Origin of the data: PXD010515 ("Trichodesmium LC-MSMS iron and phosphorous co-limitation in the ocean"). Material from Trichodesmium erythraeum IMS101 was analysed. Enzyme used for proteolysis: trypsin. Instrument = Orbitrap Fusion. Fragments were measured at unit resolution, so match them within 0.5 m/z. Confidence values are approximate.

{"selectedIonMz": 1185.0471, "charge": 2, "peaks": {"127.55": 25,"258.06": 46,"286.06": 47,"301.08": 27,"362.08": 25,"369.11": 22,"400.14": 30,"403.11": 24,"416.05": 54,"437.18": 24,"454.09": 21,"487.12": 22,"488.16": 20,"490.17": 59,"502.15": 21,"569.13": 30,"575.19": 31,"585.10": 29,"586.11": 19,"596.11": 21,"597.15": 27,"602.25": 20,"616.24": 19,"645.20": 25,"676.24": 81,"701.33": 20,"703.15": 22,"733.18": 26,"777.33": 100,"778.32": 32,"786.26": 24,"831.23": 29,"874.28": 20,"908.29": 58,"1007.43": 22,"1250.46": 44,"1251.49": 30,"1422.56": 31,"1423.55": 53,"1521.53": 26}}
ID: VWNGEDFVATGGEVMTWSQQK
Assignment confidence: 0.99
Competing matches: nothing close
Modified residues: none | Calculated mass: 2368.0794 Da | Mass error: +0.1 ppm | Cleavages seen: 13 of 20 | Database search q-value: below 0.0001 | Order not shown by the fragments: V1-W2, G4-D6, A9-T10, G12-E13, Q19-K21
Assignments:
m/z 403.11: y3
m/z 490.17: y4
m/z 676.24: y5
m/z 777.33: y6
m/z 908.29: y7
m/z 1007.43: y8
m/z 597.15: y10²⁺
m/z 1250.46: y11
m/z 1422.56: y13
m/z 1521.53: y14
m/z 286.06: b2
m/z 400.14: b3
m/z 701.33: b6
m/z 569.13: b5-NH3
m/z 831.23: b7-NH3
m/z 258.06: a2
m/z 778.32: y6 M+1
m/z 1251.49: y11 M+1